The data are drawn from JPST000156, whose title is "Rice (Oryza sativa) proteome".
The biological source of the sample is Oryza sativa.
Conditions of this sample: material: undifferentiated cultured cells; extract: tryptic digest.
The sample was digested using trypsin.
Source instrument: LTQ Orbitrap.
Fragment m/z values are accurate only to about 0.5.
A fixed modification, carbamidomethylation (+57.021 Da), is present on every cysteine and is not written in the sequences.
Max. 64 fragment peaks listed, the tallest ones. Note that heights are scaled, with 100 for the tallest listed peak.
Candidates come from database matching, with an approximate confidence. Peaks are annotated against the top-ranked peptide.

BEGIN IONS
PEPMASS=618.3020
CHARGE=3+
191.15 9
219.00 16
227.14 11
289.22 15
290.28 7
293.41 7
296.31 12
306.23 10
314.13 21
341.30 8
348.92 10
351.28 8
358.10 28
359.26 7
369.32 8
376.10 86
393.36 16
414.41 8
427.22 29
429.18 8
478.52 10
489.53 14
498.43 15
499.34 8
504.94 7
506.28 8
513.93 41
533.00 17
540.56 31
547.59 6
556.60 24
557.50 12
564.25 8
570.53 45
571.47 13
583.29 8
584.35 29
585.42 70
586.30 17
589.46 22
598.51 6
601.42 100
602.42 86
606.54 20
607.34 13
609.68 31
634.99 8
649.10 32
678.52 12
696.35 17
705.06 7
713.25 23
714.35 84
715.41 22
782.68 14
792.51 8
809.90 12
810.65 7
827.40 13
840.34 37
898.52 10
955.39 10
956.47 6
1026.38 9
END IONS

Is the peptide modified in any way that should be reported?
Negative.

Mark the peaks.
m/z 293.41: y5++
m/z 414.41: y7++
m/z 427.22: y3
m/z 429.18: b4
m/z 478.52: b9++
m/z 498.43: y4 or y9-H2O++
m/z 504.94: b10-H2O++
m/z 513.93: b10++
m/z 540.56: y15+++
m/z 564.25: y16+++
m/z 570.53: b11++
m/z 585.42: y5
m/z 586.30: y5 isotope
m/z 634.99: b12++
m/z 649.10: y12++
m/z 678.52: b13++
m/z 696.35: y6-H2O
m/z 714.35: y6
m/z 715.41: y6 isotope
m/z 782.68: b15++
m/z 809.90: y15++
m/z 827.40: y7
m/z 840.34: b8 or b16++
m/z 898.52: y8
m/z 955.39: b9
m/z 956.47: b9 isotope
m/z 1026.38: b10

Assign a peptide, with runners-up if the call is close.
YAGHKPSVDAIESAHDR
Confidence in the match: very strong

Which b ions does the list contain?
b4, b9, b10, b11, b12, b13 and b15.